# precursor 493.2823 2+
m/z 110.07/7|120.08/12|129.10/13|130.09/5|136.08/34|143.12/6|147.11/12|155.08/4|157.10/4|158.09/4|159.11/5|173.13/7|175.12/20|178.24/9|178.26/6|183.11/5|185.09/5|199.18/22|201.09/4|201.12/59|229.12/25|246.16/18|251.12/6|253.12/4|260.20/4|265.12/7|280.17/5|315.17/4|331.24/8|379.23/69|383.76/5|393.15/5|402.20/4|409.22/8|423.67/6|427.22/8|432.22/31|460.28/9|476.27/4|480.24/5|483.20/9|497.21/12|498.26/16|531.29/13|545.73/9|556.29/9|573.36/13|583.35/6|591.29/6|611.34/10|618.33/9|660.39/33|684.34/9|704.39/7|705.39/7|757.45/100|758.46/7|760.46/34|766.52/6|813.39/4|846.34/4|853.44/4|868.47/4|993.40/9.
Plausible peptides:
1. VEPSLEALK (prob. 99%)
Chemical formula: C44H76N10O15 | Mass error: +0.9 ppm | Intensity explained: 49% | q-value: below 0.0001
Interpreted peaks:
m/z 110.07/7 ?|120.08/12 ?|129.10/13 y(1)-H2O|130.09/5 y(1)-NH3|136.08/34 ?|143.12/6 ?|147.11/12 y(1)|155.08/4 ?|157.10/4 int PS-CO|158.09/4 ?|159.11/5 ?|173.13/7 ?|175.12/20 ?|178.24/9 ?|178.26/6 ?|183.11/5 ?|185.09/5 int PS|199.18/22 ?|201.09/4 int EA|201.12/59 a(2)|229.12/25 b(2)|246.16/18 ?|251.12/6 ?|253.12/4 ?|260.20/4 y(2)|265.12/7 ?|280.17/5 ?|315.17/4 ?|331.24/8 y(3)|379.23/69 y(7)++|383.76/5 ?|393.15/5 ?|402.20/4 ?|409.22/8 ?|423.67/6 ?|427.22/8 int EPSL|432.22/31 ?|460.28/9 y(4)|476.27/4 ?|480.24/5 ?|483.20/9 ?|497.21/12 ?|498.26/16 int PSLEA|531.29/13 ?|545.73/9 ?|556.29/9 ?|573.36/13 y(5)|583.35/6 ?|591.29/6 ?|611.34/10 int PSLEAL|618.33/9 ?|660.39/33 y(6)|684.34/9 ?|704.39/7 ?|705.39/7 ?|757.45/100 y(7)|758.46/7 ?|760.46/34 ?|766.52/6 ?|813.39/4 ?|846.34/4 ?|853.44/4 ?|868.47/4 y(8)-H2O|993.40/9 ?.

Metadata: The sample was taken from Moorella thermoacetica ATCC 39073. Sample details: strain: ATCC 39073. Proteins were cut into peptides with trypsin. The instrument was Orbitrap Fusion Lumos, and the fragmentation method was HCD.